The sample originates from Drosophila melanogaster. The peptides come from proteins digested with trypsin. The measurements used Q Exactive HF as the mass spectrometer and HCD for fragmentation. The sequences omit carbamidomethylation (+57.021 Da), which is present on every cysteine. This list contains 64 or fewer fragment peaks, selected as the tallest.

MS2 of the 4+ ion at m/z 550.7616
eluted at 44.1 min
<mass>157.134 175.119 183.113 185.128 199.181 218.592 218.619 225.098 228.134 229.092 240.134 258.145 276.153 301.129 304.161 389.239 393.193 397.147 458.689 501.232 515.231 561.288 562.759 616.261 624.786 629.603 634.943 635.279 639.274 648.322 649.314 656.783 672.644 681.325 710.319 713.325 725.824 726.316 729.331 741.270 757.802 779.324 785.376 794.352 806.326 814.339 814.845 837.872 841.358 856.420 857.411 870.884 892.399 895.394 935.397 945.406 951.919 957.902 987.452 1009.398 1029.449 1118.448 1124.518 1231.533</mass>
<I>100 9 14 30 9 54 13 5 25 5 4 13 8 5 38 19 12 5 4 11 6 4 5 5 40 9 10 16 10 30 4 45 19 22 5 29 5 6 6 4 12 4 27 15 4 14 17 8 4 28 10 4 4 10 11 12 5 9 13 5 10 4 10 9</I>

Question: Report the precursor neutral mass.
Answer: 2199.017 Da, where the mass equals 4 times (m/z − 1.00728).

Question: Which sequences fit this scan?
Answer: ALLNNSHYYHMAHSGDLEK [very high]

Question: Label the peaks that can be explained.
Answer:
157.134	a(2)+
648.322	y(6)+
185.128	b(2)+
856.420	y(8)+
785.376	y(7)+
228.134	LN internal
672.644	y(17)+++
389.239	y(3)+
635.279	y(11)-H2O++
794.352	y(13)++
987.452	y(9)+
258.145	y(2)-H2O+
393.193	y(7)++
1124.518	y(10)+
634.943	y(16)+++
837.872	y(14)++
276.153	y(2)+
301.129	HY internal
725.824	y(12)++
562.759	y(10)++
229.092	NN internal
225.098	SH internal
397.147	HSGD internal
951.919	y(16)++
561.288	y(5)+

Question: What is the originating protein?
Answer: Dihydrolipoyl dehydrogenase (Dld, Q9VVL7), residues 86 to 104.

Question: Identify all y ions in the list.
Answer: y2, y3, y5, y6, y7, y8, y9, y10, y12, y13, y14, y16 and y17.

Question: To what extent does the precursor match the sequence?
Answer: Calculated m/z: 550.7615; error: +0.3 ppm.

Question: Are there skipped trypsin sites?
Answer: No, none.